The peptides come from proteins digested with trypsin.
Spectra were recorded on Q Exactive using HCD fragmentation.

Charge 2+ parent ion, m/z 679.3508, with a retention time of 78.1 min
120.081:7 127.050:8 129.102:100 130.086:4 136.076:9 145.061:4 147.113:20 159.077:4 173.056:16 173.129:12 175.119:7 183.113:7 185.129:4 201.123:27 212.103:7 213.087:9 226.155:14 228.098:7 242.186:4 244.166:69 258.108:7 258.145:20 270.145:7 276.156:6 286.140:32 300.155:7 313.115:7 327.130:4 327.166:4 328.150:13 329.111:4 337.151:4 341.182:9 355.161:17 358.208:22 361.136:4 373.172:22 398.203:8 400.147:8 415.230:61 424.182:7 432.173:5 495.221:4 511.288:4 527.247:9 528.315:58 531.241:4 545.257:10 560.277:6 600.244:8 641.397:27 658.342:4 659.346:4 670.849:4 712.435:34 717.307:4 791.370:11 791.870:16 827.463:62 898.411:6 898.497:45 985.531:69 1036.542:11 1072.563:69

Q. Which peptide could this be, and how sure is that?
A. GDLSSADAILGNPK - 0.99

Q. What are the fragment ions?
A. y1-H2O at 129.102, y11 at 1072.563, y10 at 985.531, y2 at 244.166, y8 at 827.463, y4 at 415.230, y5 at 528.315, y9 at 898.497, y7 at 712.435, b3 at 286.140, y6 at 641.397, int. LS at 201.123, y3 at 358.208, b4 at 373.172, y1 at 147.113, a3 at 258.145, b4-H2O at 355.161, b2 at 173.056, y2-H2O at 226.155, int. LS-CO at 173.129, y3-NH3 at 341.182, y4-NH3 at 398.203, int. LS-H2O at 183.113, int. DAI at 300.155, int. NP at 212.103, int. ADA at 258.108, b8 at 717.307, y1-NH3 at 130.086, int. SSAD at 361.136, a2 at 145.061, int. AI at 185.129, y5-NH3 at 511.288, b6 at 531.241, int. SA at 159.077

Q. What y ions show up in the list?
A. y1, y2, y3, y4, y5, y6, y7, y8, y9, y10 and y11.

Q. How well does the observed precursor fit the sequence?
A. The calculated m/z comes out at 679.3515, for an error of -1.1 ppm.